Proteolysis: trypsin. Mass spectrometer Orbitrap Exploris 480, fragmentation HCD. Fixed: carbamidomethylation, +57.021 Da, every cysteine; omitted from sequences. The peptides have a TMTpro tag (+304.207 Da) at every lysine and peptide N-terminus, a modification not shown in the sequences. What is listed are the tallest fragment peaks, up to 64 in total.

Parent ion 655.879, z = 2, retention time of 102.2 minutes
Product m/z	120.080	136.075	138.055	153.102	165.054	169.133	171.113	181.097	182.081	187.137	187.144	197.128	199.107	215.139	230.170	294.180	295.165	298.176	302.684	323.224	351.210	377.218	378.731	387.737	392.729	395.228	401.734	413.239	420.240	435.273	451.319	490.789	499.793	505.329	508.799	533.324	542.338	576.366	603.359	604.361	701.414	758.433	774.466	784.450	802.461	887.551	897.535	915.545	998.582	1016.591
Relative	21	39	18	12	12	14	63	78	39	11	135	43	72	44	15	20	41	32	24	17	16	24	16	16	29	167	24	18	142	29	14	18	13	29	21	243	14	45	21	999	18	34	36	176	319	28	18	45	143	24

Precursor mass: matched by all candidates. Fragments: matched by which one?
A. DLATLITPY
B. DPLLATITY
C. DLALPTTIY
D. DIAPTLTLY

Answer: D
Looking at matched b and y ions, we get 4 for A, 3 for B, 7 for C and 9 for D.

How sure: 99%
Peak identities: {"immonium Y": 136.075, "internal-PT-CO": 171.113, "internal-PT-H2O": 181.097, "y1": 182.081, "internal-TL-CO": 187.144, "internal-TL-H2O": 197.128, "internal-PT": 199.107, "internal-TL": 215.139, "y2": 295.165, "internal-PTLT": 413.239, "b1": 420.240, "a2": 505.329, "b2": 533.324, "a3": 576.366, "b3": 604.361, "b4": 701.414, "a5": 774.466, "b5-H2O": 784.450, "b5": 802.461, "a6": 887.551, "b6-H2O": 897.535, "b6": 915.545, "b7-H2O": 998.582, "b7": 1016.591}